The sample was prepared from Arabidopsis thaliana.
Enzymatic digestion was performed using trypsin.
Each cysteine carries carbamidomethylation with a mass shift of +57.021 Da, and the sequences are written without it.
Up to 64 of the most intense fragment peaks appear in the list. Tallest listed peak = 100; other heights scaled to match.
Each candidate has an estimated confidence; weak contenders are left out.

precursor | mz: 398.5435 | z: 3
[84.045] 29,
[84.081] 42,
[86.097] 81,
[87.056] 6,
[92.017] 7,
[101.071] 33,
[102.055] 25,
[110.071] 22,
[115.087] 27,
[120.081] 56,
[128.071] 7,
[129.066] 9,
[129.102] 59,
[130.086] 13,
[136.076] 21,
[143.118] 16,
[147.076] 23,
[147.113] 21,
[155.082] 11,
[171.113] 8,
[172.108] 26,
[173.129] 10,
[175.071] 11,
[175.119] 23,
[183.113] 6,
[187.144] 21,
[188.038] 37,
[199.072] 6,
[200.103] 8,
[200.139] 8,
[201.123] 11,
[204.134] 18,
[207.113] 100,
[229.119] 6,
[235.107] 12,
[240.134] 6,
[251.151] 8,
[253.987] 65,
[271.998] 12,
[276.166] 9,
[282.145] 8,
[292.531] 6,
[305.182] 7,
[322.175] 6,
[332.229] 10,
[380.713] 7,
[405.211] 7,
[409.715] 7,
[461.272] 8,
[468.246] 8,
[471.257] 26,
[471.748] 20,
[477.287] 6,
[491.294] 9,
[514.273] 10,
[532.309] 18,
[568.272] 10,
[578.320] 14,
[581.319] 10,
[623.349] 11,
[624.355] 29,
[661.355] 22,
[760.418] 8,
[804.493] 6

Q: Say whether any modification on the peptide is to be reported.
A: No, nothing to report.

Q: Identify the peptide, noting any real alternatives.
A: SFQAVEAEKGK
Confidence: 99%

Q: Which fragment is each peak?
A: 84.045 = imm(E-H2O) | 84.081 = imm(K-NH3) | 101.071 = imm(Q) | 102.055 = imm(E) | 120.081 = imm(F) | 129.102 = y1-H2O | 130.086 = y1-NH3 | 147.113 = y1 | 204.134 = y2 | 207.113 = a2 | 235.107 = b2 | 322.175 = y6-H2O++ | 332.229 = y3 | 380.713 = y7++ | 461.272 = y4 | 471.257 = y9-H2O++ | 471.748 = y9-NH3++ | 532.309 = y5 | 661.355 = y6 | 760.418 = y7

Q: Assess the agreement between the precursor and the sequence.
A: A theoretical m/z of 398.5435 puts the error at -0.1 ppm.

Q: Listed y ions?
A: y1, y2, y3, y4, y5, y6 and y7.

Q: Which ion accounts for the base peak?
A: Peak m/z 207.113 -> a2: the first 2 residues (SF), charge 1+, minus CO.